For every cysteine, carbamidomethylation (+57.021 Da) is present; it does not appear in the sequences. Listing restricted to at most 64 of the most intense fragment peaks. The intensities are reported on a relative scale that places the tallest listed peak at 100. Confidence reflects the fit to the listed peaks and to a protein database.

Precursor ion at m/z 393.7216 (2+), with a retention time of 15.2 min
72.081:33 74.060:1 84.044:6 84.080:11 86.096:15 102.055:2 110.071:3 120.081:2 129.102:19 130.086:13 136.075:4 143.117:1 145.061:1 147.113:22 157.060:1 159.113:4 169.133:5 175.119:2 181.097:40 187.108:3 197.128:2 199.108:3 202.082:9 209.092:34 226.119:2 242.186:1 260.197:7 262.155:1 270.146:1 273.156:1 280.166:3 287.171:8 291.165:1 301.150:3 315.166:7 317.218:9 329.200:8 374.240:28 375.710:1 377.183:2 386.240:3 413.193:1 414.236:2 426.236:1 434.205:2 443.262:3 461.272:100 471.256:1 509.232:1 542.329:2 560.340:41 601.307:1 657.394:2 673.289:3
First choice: EPVSGGLK (prob. 0.99)
Elemental formula: C34H59N9O12; Intensity explained: 82%; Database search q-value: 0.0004; Species: Pisum sativum; Observed mass: 785.429 Da; Order taken from the database: none
Peak labels:
147.113,y1
260.197,y2
317.218,y3
374.240,y4
461.272,y5
560.340,y6
657.394,y7
329.200,y7²⁺
129.102,y1-H2O
130.086,y1-NH3
242.186,y2-H2O
443.262,y5-H2O
542.329,y6-H2O
209.092,b2-H2O
509.232,b6-H2O
102.055,a1
199.108,a2
145.061,internal SG
159.113,internal VS-CO
169.133,internal PV-CO
187.108,internal VS
197.128,internal PV
202.082,internal SGG
301.150,internal VSGG
315.166,internal SGGL
72.081,immonium V
84.044,immonium E-H2O
84.080,immonium K-NH3
86.096,immonium L/I

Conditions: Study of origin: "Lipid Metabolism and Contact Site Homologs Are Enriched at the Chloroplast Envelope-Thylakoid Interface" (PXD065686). Sample species: Lathyrus oleraceus. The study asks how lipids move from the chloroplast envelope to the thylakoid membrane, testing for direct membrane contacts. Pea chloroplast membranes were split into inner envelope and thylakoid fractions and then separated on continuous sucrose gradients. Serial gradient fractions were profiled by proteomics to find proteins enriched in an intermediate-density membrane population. The sample: material: chloroplast membrane fraction; extract: sucrose gradient membrane fraction, in-gel tryptic digest. Digestion: trypsin. Spectra were acquired on Orbitrap Eclipse.